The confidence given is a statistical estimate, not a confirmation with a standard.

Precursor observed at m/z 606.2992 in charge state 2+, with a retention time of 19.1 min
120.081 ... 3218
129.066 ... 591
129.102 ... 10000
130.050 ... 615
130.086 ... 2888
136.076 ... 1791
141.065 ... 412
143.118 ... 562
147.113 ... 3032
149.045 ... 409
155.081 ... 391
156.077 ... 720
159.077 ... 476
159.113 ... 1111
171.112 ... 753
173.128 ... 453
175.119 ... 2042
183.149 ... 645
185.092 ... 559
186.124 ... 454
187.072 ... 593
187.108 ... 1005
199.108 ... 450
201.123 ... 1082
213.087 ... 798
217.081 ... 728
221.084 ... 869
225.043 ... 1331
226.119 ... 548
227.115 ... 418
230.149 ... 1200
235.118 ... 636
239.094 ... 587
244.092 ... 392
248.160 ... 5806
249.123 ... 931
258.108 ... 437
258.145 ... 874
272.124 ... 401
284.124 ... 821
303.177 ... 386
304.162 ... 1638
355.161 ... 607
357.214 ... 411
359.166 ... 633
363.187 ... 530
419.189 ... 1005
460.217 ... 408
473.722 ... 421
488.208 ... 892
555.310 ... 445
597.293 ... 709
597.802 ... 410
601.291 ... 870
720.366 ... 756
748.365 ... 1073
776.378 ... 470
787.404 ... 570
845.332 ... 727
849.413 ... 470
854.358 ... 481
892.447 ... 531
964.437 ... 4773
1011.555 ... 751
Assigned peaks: 120.081 (imm(F)) | 129.102 (y1-H2O) | 130.086 (y1-NH3) | 147.113 (y1) | 227.115 (b2-NH3) | 230.149 (y2-H2O) | 248.160 (y2) | 359.166 (b3) | 363.187 (y3) | 460.217 (a4) | 473.722 (b8-H2O++) | 488.208 (b4) | 597.293 (prec-H2O++) | 601.291 (b5) | 720.366 (a6) | 748.365 (b6) | 849.413 (b7) | 964.437 (b8)
Putative peptide: SRDELFTDTK
How sure: 0.99
Modified residues: none
Theoretical neutral mass: 1210.5830 Da
Precursor mass error: +0.7 ppm
Protein match: Carnitine O-palmitoyltransferase 2, mitochondrial (Cpt2, P52825)
Taxon: Mus musculus
Observed mass: 1210.584 Da
Peptide ends: one end was not made by the enzyme

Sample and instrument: The material is from Mus musculus. Sample conditions: material: kidney mitochondrial membranes; genotype: wild type; health: healthy; time: age 4-5 weeks. The digestion used trypsin. Instrument and fragmentation method: Q Exactive HF, HCD.